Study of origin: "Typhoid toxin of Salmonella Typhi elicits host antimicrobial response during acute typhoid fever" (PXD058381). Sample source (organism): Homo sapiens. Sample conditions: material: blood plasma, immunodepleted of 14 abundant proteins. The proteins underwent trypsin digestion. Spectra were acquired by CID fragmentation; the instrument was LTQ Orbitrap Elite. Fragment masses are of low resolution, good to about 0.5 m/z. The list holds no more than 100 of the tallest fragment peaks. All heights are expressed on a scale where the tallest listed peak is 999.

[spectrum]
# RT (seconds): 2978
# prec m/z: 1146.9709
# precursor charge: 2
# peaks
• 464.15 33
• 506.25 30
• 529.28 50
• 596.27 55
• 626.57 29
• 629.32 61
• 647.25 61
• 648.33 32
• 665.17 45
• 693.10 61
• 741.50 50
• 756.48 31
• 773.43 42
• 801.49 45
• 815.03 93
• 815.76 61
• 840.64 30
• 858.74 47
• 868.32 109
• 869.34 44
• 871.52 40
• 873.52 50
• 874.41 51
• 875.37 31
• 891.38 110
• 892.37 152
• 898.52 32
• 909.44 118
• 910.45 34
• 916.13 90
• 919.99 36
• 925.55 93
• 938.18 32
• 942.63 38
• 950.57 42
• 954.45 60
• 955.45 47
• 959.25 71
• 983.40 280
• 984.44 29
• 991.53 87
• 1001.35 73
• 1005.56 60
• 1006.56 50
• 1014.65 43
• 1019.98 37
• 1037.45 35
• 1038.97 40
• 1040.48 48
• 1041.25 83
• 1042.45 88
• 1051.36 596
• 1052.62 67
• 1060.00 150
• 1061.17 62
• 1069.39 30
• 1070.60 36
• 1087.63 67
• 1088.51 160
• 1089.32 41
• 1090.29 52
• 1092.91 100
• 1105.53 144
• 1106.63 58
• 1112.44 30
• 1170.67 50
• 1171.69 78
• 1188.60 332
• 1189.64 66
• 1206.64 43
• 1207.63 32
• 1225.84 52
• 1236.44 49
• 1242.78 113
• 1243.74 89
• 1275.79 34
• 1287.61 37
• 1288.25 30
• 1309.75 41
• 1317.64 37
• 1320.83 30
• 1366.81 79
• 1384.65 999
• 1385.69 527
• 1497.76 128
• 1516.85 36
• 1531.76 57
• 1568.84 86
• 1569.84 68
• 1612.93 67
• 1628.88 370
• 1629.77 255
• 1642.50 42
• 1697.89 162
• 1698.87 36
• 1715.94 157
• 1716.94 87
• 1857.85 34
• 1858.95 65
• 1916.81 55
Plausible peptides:
  SC(cam)ESNSPFPVHPGTAEC(cam)C(cam)T(fo)K - 85%
  none of these - 15%
Precursor error: +1.2 ppm
Intensity explained: 61%
Cleavages seen: 14 of 19
Source protein: Vitamin D-binding protein (GC, P02774)
Protein's organism: Homo sapiens
Annotation: 464.15 b4, 596.27 y4, 647.25 b6-H2O, 815.03 y14++, 891.38 b8-H2O, 892.37 b8-NH3, 909.44 b8, 910.45 b8 13C, 954.45 y8, 1051.36 y9, 1087.63 b10-H2O, 1088.51 b10-NH3, 1089.32 b10-NH3 13C, 1105.53 b10, 1106.63 b10 13C, 1170.67 y10-H2O, 1188.60 y10, 1189.64 y10 13C, 1242.78 b11, 1243.74 b11 13C, 1287.61 y11, 1366.81 y12-H2O, 1384.65 y12, 1385.69 y12 13C, 1497.76 b14, 1531.76 y13, 1568.84 b15, 1569.84 b15 13C, 1628.88 y14, 1629.77 y14 13C, 1697.89 b16, 1715.94 y15, 1716.94 y15 13C, 1857.85 b17, 1916.81 y17